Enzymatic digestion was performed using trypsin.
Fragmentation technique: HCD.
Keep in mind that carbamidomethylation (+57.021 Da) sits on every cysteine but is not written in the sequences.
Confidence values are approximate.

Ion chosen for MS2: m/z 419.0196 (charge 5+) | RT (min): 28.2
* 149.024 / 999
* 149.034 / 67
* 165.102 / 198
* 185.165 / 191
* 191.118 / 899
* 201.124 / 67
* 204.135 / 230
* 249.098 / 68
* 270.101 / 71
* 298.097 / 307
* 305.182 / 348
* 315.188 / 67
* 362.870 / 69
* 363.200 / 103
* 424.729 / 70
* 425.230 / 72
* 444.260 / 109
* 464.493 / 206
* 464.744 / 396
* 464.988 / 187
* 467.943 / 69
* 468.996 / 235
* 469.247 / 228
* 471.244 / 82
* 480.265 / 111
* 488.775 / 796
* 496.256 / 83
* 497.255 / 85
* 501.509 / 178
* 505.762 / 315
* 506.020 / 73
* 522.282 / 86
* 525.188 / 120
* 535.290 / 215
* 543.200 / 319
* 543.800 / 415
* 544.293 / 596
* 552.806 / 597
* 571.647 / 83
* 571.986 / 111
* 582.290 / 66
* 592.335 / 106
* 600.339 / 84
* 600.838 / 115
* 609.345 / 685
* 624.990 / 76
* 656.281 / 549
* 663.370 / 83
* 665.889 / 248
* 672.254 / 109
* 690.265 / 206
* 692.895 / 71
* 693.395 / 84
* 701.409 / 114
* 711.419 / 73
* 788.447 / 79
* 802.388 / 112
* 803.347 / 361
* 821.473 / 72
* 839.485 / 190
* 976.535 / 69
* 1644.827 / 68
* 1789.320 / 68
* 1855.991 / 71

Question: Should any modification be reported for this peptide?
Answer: None to report.

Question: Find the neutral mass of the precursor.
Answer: 2090.062 Da, which is the difference m/z − 1.00728 multiplied by 5.

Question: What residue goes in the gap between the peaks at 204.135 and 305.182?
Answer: Gap of 101.047 observed, consistent with residue mass 101.048 for threonine (T).

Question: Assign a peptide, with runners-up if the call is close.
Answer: AFCHSSALIQHQRIHTGK
Conf.: very high

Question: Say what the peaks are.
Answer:
204.135	y2
305.182	y3
711.419	y6
839.485	y7
976.535	y8
488.775	y8^2
552.806	y9^2
609.345	y10^2
665.889	y11^2
444.260	y11^3
701.409	y12^2
467.943	y12^3
788.447	y14^2
571.647	y15^3
624.990	y16^3
690.265	b6
821.473	y7-H2O
480.265	y8-NH3^2
543.800	y9-H2O^2
544.293	y9-NH3^2
600.339	y10-H2O^2
600.838	y10-NH3^2
692.895	y12-NH3^2
672.254	b6-H2O
191.118	a2
270.101	internal CH-CO
298.097	internal CH
571.986	y15^3+i
693.395	y12-NH3^2+i

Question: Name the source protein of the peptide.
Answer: Zinc finger protein 70 (ZNF70, Q9UC06), residues 372 to 389.

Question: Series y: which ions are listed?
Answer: y2, y3, y6, y7, y8, y9, y10, y11, y12, y14, y15 and y16.